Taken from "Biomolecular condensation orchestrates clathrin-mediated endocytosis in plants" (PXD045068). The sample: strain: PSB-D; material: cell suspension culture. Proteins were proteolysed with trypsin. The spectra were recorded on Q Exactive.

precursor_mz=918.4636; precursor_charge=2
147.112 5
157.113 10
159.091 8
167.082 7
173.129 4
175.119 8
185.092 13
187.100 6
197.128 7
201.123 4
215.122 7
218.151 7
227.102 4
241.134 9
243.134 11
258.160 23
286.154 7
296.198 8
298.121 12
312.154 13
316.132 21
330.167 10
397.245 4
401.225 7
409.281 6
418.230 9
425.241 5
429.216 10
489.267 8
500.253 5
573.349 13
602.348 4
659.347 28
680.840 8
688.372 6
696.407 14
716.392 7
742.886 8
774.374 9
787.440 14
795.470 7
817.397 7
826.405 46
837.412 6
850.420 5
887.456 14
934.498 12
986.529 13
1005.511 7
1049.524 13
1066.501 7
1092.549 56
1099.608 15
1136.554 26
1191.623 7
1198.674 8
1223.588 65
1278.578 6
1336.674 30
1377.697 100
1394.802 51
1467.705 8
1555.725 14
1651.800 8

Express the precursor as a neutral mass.
In daltons, 1834.913, from (m/z − 1.00728) × 2.

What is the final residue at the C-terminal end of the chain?
That is lysine (K).

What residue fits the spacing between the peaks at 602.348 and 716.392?
The interval measures 114.044 and matches asparagine (N), residue mass 114.043.

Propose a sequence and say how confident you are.
IAPSMLSSDFANLAAEAK (99%)

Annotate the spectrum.
147.112: y1, 218.151: y2, 418.230: y4, 489.267: y5, 602.348: y6, 716.392: y7, 787.440: y8, 934.498: y9, 1049.524: y10, 1136.554: y11, 1223.588: y12, 1336.674: y13, 1467.705: y14, 1651.800: y16, 826.405: y16(2+), 500.253: b5, 201.123: y2-NH3, 330.167: y3-NH3, 817.397: y16-H2O(2+), 298.121: PSM-H2O internal, 316.132: PSM internal, 429.216: PSML internal

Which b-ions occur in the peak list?
b5.

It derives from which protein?
ribulose-phosphate 3-epimerase (AT9943_LOCUS4496, A0A7G2E5Z7), residues 157 to 174 (not unique: other genes encoding it, 1).

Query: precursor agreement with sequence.
The m/z calculates to 918.4640, so the error is -0.5 ppm.

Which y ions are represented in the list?
y1, y2, y4, y5, y6, y7, y8, y9, y10, y11, y12, y13, y14 and y16.